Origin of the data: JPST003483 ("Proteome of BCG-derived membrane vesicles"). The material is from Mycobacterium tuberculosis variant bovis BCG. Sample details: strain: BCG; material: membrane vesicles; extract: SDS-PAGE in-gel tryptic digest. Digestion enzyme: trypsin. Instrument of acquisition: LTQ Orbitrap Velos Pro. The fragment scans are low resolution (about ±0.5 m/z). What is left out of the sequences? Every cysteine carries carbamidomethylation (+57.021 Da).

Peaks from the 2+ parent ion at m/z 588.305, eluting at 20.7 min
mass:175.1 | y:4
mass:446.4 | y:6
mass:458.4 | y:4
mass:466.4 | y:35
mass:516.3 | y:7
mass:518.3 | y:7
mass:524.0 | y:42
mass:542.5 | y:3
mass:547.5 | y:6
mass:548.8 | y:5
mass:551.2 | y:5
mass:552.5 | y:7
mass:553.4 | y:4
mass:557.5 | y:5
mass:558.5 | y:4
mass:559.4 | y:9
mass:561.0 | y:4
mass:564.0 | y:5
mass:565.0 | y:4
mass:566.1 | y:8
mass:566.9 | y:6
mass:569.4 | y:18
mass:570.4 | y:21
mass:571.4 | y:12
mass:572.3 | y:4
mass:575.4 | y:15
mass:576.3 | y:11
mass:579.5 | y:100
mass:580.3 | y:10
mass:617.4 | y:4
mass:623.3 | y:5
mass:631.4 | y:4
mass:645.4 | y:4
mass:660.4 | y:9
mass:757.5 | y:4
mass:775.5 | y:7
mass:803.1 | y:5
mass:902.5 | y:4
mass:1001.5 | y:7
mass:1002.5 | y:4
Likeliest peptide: EDRDTITAVR
P(correct): 0.99
Modified residues: none | Molecular formula: C47H82N16O19 | Monoisotopic mass: 1174.5942 Da | Explained intensity: 57% | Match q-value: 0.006
Fragment annotation: [(175.1, "y(1)"), (446.4, "y(4)"), (466.4, "y(8)^2+"), (516.3, "b(4)"), (524.0, "y(9)^2+"), (542.5, "y(5)-17"), (559.4, "y(5)"), (579.5, "parent-18^2+"), (617.4, "b(5)"), (660.4, "y(6)"), (757.5, "y(7)-18"), (775.5, "y(7)"), (902.5, "b(8)"), (1001.5, "b(9)"), (1002.5, "b(9) isotope")]